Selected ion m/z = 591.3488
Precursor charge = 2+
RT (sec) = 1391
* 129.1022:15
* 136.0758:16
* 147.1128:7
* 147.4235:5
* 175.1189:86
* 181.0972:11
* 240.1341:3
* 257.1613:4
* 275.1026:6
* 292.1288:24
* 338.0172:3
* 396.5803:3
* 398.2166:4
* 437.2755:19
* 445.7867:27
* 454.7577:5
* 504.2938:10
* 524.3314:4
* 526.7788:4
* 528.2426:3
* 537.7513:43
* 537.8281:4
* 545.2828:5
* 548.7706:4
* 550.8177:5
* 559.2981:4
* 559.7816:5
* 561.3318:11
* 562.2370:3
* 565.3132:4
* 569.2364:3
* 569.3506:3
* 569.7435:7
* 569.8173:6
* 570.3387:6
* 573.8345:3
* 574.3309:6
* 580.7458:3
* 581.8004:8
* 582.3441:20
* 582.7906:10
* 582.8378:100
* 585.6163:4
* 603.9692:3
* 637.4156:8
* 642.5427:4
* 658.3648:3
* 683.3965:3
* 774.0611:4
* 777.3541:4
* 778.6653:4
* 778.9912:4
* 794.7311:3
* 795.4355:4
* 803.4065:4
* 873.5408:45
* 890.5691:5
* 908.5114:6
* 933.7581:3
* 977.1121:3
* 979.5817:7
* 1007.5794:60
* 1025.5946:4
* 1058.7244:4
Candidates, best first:
1. YQPRIHLVR, probability 99%
Explained intensity: 65%; Measured neutral mass: 1180.683 Da; Order taken from the database: Y1-Q2, P3-R4
Peaks accounted for: {"136.08": "imm. Y", "175.12": "y1", "257.16": "y2-NH3", "275.10": "b2-NH3", "292.13": "b2", "398.22": "b6^2", "437.28": "y7-NH3^2", "445.79": "y7^2", "454.76": "b7^2", "504.29": "b8^2", "524.33": "y4", "545.28": "b4", "582.34": "parent-H2O^2", "582.84": "parent-NH3^2", "637.42": "y5", "658.36": "b5", "873.54": "y7-NH3", "890.57": "y7", "908.51": "b7", "979.58": "a8", "1007.58": "b8"}

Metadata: Sample details: run type: standard. Precursor fragmentation: HCD. Source: synthetic peptides.